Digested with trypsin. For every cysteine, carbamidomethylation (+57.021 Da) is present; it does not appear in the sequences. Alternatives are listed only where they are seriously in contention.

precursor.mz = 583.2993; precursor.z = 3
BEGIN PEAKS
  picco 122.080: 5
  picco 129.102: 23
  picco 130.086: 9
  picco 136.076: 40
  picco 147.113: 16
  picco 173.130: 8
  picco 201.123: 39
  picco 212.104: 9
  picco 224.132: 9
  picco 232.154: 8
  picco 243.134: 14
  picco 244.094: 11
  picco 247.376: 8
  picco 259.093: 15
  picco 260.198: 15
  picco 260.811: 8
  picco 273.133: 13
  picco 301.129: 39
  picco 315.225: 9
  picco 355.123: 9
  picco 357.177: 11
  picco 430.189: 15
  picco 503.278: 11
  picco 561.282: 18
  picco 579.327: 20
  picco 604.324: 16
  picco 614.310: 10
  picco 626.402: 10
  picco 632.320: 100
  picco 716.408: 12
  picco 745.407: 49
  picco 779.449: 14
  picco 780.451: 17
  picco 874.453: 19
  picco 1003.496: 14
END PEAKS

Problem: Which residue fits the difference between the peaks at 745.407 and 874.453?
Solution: Observed 129.046, residue mass 129.043, matched to glutamate (E).

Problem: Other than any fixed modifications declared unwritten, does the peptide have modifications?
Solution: No, none to report.

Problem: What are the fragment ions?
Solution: {"y1": 147.113, "y2": 260.198, "y4": 503.278, "b2": 301.129, "b4": 561.282, "b5": 632.320, "b6": 745.407, "b7": 874.453, "b8": 1003.496, "y1-H2O": 129.102, "y1-NH3": 130.086, "y4-H2O^2": 243.134, "b3-H2O": 430.189, "b5-H2O": 614.310, "a2": 273.133, "a5": 604.324, "int EN": 244.094, "int EE": 259.093, "int IEN": 357.177, "immonium Y": 136.076}

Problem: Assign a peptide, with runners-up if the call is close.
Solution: HYFLALEEIENEIK (confidence 99%)